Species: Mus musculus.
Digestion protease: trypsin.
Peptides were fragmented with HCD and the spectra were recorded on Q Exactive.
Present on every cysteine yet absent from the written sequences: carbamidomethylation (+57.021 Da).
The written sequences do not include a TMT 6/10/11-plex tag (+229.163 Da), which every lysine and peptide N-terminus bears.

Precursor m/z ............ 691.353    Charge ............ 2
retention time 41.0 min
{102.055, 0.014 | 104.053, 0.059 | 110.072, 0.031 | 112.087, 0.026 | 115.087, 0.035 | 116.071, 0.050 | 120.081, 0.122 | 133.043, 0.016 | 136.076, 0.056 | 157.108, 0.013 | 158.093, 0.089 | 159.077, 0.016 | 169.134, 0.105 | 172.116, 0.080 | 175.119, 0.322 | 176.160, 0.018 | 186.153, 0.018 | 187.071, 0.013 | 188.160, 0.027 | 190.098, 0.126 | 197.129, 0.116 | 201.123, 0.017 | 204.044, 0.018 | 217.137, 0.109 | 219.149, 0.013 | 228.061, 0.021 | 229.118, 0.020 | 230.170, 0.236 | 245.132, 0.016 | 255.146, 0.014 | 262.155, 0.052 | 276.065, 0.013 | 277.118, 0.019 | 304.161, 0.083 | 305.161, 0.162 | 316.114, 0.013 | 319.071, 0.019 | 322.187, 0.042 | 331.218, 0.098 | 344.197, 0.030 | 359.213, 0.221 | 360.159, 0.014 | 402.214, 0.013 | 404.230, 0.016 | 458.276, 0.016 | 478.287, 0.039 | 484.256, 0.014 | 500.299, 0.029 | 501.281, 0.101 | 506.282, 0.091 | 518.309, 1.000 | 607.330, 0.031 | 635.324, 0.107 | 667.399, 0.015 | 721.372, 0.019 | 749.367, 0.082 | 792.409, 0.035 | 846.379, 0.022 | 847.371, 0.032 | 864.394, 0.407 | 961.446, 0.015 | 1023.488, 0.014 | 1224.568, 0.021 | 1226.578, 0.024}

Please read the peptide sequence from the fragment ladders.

The neutral mass is 1380.691 Da for the 2+ precursor at m/z 691.353.

y-ion series, C-terminus onward, starting at 19.018 (water plus a proton):
y1 175.119: +156.101 = R
y2 322.187: +147.068 = F
y4 518.309: +196.122 = a gap (could be P + V, in either order)
y(n) 1023.488: +505.179 = an open gap
Between the last y ion and the whole peptide (MH+): 358.21 = E with the terminal +229.16

We read the b series from the N-terminus, starting from a proton (1.007):
b1 359.213: +358.206 = E with the terminal +229.16
b2 506.282: +147.069 = F
b3 635.324: +129.042 = E
b4 749.367: +114.043 = N
b5 864.394: +115.027 = D
b6 961.446: +97.052 = P
Delta (MH+ - H2O - last b): 402.24 = an open gap

The complement of y 322.187 lies 99.07 from b 961.446: V

The matching peptide is EFENDPVFR; 1380.688 Da is its calculated mass.

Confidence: 99%
Interpreted peaks: imm. E = 102.055, imm. R-NH3 = 112.087, imm. F = 120.081, y1-H2O = 157.108, y1-NH3 = 158.093, internal PV-CO = 169.134, y1 = 175.119, internal PV = 197.129, intact tag = 230.170, internal FE = 277.118, y2-NH3 = 305.161, y2 = 322.187, a1 = 331.218, internal PVF = 344.197, b1 = 359.213, y3-NH3 = 404.230, a2 = 478.287, y4-H2O = 500.299, y4-NH3 = 501.281, b2 = 506.282, y4 = 518.309, a3 = 607.330, b3 = 635.324, a4 = 721.372, b4 = 749.367, b5-H2O = 846.379, b5-NH3 = 847.371, b5 = 864.394, b6 = 961.446, y8 = 1023.488